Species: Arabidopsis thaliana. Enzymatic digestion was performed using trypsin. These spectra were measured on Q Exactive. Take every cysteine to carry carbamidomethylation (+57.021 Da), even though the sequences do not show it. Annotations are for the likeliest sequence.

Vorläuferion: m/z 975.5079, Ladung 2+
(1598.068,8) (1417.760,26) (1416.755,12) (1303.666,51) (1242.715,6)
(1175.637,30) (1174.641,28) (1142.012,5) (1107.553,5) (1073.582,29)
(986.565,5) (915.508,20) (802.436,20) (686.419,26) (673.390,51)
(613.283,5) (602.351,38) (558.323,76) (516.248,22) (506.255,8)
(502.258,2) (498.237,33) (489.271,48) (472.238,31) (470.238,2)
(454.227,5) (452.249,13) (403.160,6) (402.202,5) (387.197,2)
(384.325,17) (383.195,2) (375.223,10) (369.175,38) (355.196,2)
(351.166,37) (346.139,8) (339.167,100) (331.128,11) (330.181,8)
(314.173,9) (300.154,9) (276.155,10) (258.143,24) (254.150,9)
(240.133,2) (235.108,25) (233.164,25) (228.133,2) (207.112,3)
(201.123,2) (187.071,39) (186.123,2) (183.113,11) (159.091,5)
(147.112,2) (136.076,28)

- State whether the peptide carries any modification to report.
  Negative.

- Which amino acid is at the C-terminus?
  It is lysine (K).

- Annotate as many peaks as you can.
  147.112: y1, 183.113: int(LS-H2O), 187.071: b2, 201.123: int(LS), 207.112: int(SF-CO), 228.133: int(LN), 235.108: int(SF), 258.143: y2-H2O, 276.155: y2, 300.154: b3, 314.173: int(ALE), 369.175: b4-H2O, 375.223: y3, 472.238: y4-NH3, 489.271: y4, 516.248: b5-H2O, 602.351: y5, 673.390: y6, 802.436: y7, 915.508: y8, 986.565: y9, 1073.582: y10, 1174.641: y11, 1175.637: y11 M+1, 1303.666: y12, 1416.755: y13

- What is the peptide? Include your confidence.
  EGLSFIETSALEALNVEK (0.99)

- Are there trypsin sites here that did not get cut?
  None.

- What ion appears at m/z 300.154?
  The peak at m/z 300.154 is assigned to b3, which represents the first 3 residues (EGL), charge 1+.

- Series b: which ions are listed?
  b2 and b3.